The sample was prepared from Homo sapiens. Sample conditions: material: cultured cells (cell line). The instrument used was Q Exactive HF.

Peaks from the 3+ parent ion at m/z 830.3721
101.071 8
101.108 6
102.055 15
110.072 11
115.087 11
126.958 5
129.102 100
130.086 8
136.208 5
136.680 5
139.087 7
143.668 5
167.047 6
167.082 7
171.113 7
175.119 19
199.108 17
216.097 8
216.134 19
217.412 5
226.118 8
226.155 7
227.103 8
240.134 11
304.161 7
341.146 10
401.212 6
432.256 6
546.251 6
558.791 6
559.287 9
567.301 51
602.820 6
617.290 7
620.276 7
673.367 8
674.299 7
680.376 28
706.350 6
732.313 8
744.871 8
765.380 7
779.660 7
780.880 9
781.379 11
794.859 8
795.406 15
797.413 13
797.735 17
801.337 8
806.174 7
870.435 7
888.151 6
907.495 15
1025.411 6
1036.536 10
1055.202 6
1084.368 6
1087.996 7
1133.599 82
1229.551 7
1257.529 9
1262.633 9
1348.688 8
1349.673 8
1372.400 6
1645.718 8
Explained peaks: no ion series assigned
Assignment: no reliable match